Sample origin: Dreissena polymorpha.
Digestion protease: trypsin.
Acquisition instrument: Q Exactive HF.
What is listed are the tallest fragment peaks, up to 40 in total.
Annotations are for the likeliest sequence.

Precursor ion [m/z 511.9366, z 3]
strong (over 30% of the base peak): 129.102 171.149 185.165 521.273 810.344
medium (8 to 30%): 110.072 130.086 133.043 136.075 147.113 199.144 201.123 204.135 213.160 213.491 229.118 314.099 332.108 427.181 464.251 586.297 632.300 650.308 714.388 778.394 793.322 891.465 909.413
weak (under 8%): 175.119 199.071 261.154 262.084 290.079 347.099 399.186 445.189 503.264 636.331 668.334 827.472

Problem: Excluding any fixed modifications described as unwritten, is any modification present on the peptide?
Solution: Yes, the peptide has oxidation on M9.

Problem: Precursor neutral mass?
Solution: M = (m/z − 1.00728) × 3 = 1532.788 Da.

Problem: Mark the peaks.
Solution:
147.113 → y_1
261.154 → y_2
503.264 → y_4
778.394 → y_6
891.465 → y_7
668.334 → y_11++
199.144 → b_2
129.102 → y_1-H2O
130.086 → y_1-NH3
586.297 → y_5-CH4SO
714.388 → y_6-CH4SO
827.472 → y_7-CH4SO
636.331 → y_11-CH4SO++
171.149 → a_2

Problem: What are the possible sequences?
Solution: VVESDLIKM[Oxidation]QNNK
Posterior probability: 99%
Other candidates: none

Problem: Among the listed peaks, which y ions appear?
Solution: y1, y2, y4, y6, y7 and y11.

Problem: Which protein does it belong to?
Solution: Alpha-macroglobulin receptor-binding domain-containing protein (DPMN_092859, A0A9D4L2A4), residues 332 to 344.